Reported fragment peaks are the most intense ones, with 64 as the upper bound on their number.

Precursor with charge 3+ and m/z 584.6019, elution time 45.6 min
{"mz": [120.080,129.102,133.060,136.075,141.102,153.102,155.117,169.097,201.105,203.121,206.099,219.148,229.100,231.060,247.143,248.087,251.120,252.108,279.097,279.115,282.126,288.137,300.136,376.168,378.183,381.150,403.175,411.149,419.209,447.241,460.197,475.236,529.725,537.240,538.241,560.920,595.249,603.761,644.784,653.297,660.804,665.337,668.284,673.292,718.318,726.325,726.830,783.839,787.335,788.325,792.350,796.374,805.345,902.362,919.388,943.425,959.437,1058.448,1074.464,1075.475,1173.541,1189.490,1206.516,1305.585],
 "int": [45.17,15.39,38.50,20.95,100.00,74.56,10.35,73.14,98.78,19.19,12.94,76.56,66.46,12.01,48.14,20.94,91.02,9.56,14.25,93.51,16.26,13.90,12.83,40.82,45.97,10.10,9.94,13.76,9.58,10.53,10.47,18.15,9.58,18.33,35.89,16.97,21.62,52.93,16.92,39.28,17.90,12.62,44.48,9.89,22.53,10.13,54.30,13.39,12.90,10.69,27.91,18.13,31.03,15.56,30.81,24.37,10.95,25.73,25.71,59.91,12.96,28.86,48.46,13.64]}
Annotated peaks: 133.060 [y1 +N]; 248.087 [y2 +D]; 411.149 [y3 +Y]; 668.284 [y5 +EK]; 805.345 [y6 +H]; 403.175 [y6++]; 919.388 [y7 +N]; 460.197 [y7++]; 1075.475 [y9 +GV]; 538.241 [y9++]; 1206.516 [y10 +M]; 603.761 [y10++]; 1305.585 [y11 +V]; 653.297 [y11++]; 726.830 [y12++ +F]; 792.350 [y13++ +M]; 560.920 [y14+++ +P]; 169.097 [b2 +AP]; 300.136 [b3 +M]; 231.060 [y2-NH3]; 787.335 [y6-H2O]; 788.325 [y6-NH3]; 902.362 [y7-NH3]; 1058.448 [y9-NH3]; 529.725 [y9-NH3++]; 1189.490 [y10-NH3]; 595.249 [y10-NH3++]; 644.784 [y11-NH3++]; 718.318 [y12-NH3++]; 783.839 [y13-NH3++]; 282.126 [b3-H2O]; 141.102 [a2]; 201.105 [PM-CO internal]; 219.148 [FV-CO internal]; 229.100 [PM internal]; 247.143 [FV internal]; 251.120 [MF-CO internal]; 252.108 [NH internal]; 279.097 [YD internal]; 279.115 [MF internal]; 288.137 [VMG internal]; 376.168 [PMF internal]; 378.183 [MFV internal]; 381.150 [NHE internal]; 475.236 [PMFV internal]; 120.080 [imm(F)]; 136.075 [imm(Y)]
Call: APMFVMGVNHEKYDN
ID confidence: confident, 99%
Modifications: none
Molecular formula: C77H114N20O23S2
Bond coverage: 12 of 14
Observed mass: 1750.784 Da

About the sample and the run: Sample source (organism): Homo sapiens. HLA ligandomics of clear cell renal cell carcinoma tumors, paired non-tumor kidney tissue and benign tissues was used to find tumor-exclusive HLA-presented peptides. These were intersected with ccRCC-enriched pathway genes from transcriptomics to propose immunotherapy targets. Sample conditions: material: tumor tissue; clinical group: clear cell renal cell carcinoma; extract: HLA class II peptides (Tü39 and L243 immunoprecipitation). Protease treatment was omitted before the peptides were measured. Instrument used: LTQ Orbitrap. Fragmentation used: HCD.